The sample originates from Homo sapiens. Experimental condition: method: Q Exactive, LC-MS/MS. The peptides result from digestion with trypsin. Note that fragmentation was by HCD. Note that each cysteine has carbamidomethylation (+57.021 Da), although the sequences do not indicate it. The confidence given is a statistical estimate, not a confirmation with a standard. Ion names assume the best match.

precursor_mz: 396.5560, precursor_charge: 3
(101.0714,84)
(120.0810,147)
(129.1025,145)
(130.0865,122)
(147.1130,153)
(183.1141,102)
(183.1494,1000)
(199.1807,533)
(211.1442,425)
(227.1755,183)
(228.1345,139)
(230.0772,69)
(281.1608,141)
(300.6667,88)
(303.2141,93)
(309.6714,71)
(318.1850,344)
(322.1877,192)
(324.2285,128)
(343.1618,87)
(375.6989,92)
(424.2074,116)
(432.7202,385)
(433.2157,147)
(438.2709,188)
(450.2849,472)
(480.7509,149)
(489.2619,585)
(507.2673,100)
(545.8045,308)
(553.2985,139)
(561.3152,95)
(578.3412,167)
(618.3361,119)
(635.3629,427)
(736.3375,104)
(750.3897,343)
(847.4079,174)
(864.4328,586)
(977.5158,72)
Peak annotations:
  147.11 y1+
  303.21 y2+
  450.28 y3+
  578.34 y4+
  635.36 y5+
  318.19 y5++
  750.39 y6+
  375.70 y6++
  864.43 y7+
  432.72 y7++
  977.52 y8+
  489.26 y8++
  545.80 y9++
  211.14 b2+
  324.23 b3+
  438.27 b4+
  553.30 b5+
  129.10 y1-H2O+
  130.09 y1-NH3+
  561.32 y4-NH3+
  281.16 y4-NH3++
  618.34 y5-NH3+
  309.67 y5-NH3++
  847.41 y7-NH3+
  424.21 y7-NH3++
  480.75 y8-NH3++
  183.15 a2+
  199.18 int. LL-CO
  227.18 int. LL
  228.13 int. LN
  230.08 int. ND
  343.16 int. LND
  101.07 imm Q
  120.08 imm F
First choice: PLLNDGQFRK (0.99)
PTMs: none; Chemical formula: C53H86N16O15; Calculated monoisotopic mass: 1186.6459 Da; Bonds covered: 9 of 9; Source protein: Carnitine O-palmitoyltransferase 2, mitochondrial (CPT2, P23786); Protein positions: 70-79; Protein's organism: Homo sapiens; Residues the ladder does not order: none